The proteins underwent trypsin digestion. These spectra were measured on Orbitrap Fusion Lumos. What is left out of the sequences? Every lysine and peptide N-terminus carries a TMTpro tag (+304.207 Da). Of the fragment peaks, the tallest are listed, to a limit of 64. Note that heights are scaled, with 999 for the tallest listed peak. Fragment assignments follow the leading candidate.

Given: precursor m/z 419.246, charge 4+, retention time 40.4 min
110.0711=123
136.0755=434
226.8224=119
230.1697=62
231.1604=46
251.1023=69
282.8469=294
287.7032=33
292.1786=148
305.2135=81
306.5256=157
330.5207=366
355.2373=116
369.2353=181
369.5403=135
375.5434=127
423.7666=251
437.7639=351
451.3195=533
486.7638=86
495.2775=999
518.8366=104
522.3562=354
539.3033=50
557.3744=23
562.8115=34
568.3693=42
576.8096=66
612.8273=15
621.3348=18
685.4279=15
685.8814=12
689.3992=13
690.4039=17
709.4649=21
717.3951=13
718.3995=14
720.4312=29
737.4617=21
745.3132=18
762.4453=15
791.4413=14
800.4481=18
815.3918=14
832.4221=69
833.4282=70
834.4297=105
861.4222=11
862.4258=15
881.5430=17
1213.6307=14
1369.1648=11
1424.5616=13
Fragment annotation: 451.3195 -> y1 +K; 522.3562 -> y2 +A; 800.4481 -> y4 +DY; 231.1604 -> b1 2+ +R; 287.7032 -> b2 2+ +L; 737.4617 -> b3 +Y; 369.2353 -> b3 2+; 437.7639 -> b4 2+ +H; 292.1786 -> b4 3+; 495.2775 -> b5 2+ +D; 330.5207 -> b5 3+; 576.8096 -> b6 2+ +Y; 557.3744 -> b2-NH3; 720.4312 -> b3-NH3; 486.7638 -> b5-NH3 2+; 709.4649 -> a3; 110.0711 -> imm. H; 136.0755 -> imm. Y; 305.2135 -> tag ion
Candidate: RLYHDYAK 0.99
Modified residues: only the fixed ones | Chemical formula: C65[13C]14H122N16[15N]4O19 | Share of listed intensity explained: 65% | Residues the ladder does not order: none